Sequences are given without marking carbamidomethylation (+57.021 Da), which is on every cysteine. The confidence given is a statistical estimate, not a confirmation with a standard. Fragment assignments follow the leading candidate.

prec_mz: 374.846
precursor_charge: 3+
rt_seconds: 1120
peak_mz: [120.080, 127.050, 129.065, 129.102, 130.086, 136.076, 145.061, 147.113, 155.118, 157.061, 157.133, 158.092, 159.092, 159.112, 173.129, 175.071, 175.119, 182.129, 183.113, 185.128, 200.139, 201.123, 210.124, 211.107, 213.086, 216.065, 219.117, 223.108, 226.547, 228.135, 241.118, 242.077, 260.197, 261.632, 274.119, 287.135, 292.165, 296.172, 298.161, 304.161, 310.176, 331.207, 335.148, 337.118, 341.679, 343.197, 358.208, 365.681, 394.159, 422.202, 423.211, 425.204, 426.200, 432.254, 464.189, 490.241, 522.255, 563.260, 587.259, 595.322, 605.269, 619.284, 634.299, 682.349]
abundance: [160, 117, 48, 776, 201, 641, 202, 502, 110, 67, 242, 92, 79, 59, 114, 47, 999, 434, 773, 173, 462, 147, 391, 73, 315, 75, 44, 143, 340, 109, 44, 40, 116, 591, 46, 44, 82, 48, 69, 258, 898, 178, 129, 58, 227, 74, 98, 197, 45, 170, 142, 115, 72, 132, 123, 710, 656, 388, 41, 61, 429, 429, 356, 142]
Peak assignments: y1 +R = 175.119 | y2 +E = 304.161 | y3 +K = 432.254 | y4 +Y = 595.322 | y4^2 = 298.161 | y5 +S = 682.349 | y5^2 = 341.679 | y6^2 +Y = 423.211 | y1-NH3 = 158.092 | y2-NH3 = 287.135 | immonium Y = 136.076
Candidate sequences:
#1 NYYSYKER | almost certain
Intensity explained: 19%; Bonds covered: 6 of 7; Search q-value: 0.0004; Source protein: Galactose-1-phosphate uridylyltransferase (Ferpe_0462, H9UAQ8); Protein's organism: Fervidobacterium pennivorans

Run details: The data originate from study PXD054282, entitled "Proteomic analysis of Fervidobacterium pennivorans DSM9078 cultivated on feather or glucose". Species: Fervidobacterium pennivorans DSM 9078. The sample: strain: DSM 9078; genome: CP003260. The peptides come from proteins digested with trypsin. Mass spectrometer: Orbitrap Exploris 480.